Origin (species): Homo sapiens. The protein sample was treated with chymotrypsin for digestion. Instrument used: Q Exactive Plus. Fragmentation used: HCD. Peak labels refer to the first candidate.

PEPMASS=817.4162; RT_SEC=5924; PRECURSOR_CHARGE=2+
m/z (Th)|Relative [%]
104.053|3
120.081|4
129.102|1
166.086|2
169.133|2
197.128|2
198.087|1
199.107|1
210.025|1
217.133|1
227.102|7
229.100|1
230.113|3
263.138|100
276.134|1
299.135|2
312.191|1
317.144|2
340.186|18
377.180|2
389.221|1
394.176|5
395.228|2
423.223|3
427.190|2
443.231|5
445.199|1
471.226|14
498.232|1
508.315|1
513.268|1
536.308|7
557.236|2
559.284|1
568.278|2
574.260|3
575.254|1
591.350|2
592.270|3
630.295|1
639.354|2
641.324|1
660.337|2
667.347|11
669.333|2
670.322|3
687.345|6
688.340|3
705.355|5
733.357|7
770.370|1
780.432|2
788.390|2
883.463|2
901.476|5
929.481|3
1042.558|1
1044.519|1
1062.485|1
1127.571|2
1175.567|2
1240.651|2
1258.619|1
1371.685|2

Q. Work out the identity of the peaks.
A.
* 166.09 = y1
* 263.14 = y2
* 394.18 = y3
* 733.36 = y6
* 929.48 = y8
* 1042.56 = y9
* 317.14 = b4
* 445.20 = b5
* 592.27 = b6
* 705.36 = b7
* 901.48 = b9
* 1127.57 = b11
* 1240.65 = b12
* 1371.69 = b13
* 198.09 = b3-H2O
* 299.14 = b4-H2O
* 427.19 = b5-H2O
* 574.26 = b6-H2O
* 687.35 = b7-H2O
* 883.46 = b9-H2O
* 169.13 = internal PV-CO
* 197.13 = internal PV
* 199.11 = internal PE-CO
* 227.10 = internal PE
* 229.10 = internal MP
* 230.11 = internal TQ
* 276.13 = internal QF
* 340.19 = internal PEL
* 377.18 = internal TQF
* 423.22 = internal PVPE
* 471.23 = internal PELM
* 536.31 = internal PVPEL
* 568.28 = internal PELMP
* 667.35 = internal PVPELM
* 104.05 = imm(M)
* 120.08 = imm(F)

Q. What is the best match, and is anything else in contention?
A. GSATQFLPVPELMPF [very strong]